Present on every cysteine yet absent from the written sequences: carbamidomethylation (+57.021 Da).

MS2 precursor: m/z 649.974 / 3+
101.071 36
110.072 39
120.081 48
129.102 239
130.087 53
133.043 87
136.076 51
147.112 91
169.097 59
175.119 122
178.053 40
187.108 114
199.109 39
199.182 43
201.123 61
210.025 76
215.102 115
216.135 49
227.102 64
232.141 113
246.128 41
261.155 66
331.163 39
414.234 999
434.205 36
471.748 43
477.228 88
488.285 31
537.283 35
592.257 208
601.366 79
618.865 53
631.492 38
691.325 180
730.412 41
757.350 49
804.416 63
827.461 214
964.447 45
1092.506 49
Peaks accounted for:
- 147.112: y1 +K
- 261.155: y2 +N
- 477.228: y4 +SE
- 592.257: y5 +N(deam)
- 691.325: y6 +V
- 804.416: y7 +I
- 964.447: y8 +C
- 1092.506: y10 +GA
- 216.135: b2 +SK
- 331.163: b3 +D
- 757.350: b7
- 129.102: y1-H2O
- 130.087: y1-NH3
- 199.109: b2-NH3
- 101.071: immonium Q
- 133.043: immonium C(cam)
Peptide: SKDPNSQVGACIVN(deam)SENK (0.98)
PTMs: deamidation on N14
Monoisotopic mass: 1946.9004 Da
Explained intensity: 35%
Bond coverage: 11 of 17
Protein: Deoxycytidylate deaminase (DCTD, P32321)
Location: 30-47
Taxon: Homo sapiens

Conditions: The sample derives from Homo sapiens. The peptides result from digestion with trypsin. The experiment used HCD for fragmentation.